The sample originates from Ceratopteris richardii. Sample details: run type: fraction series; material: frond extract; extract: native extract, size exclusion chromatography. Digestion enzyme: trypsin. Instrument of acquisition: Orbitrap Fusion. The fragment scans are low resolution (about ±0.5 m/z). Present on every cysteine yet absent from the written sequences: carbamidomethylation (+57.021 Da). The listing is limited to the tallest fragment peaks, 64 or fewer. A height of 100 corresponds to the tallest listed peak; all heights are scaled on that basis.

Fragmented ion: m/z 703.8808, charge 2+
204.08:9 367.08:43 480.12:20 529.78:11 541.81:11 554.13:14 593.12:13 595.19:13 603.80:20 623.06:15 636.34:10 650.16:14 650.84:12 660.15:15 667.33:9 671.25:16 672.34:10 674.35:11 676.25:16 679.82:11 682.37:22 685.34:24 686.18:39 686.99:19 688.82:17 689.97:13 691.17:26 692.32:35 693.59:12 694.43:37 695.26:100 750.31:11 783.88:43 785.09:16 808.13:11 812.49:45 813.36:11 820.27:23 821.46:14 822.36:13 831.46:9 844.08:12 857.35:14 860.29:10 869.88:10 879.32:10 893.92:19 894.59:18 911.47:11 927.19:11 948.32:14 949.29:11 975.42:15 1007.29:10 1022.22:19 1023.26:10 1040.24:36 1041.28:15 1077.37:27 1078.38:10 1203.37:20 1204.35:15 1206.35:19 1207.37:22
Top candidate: SIEEQINLLYGK, probability 99%
Modified residues: none
Calculated monoisotopic mass: 1405.7453 Da
Mass error: +1.2 ppm
Bonds covered: 9 of 11
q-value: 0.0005
Protein's organism: Ceratopteris richardii
Measured neutral mass: 1405.747 Da
Assignments:
204.08	y2+
367.08	y3+
480.12	y4+
593.12	y5+
603.80	y10++
660.15	y11++
694.43	prec-H2O++
820.27	y7+
821.46	y7+ iso1
927.19	b8+
948.32	y8+
949.29	y8+ iso1
1040.24	b9+
1041.28	b9+ iso1
1077.37	y9+
1078.38	y9+ iso1
1203.37	b10+
1204.35	b10+ iso1
1206.35	y10+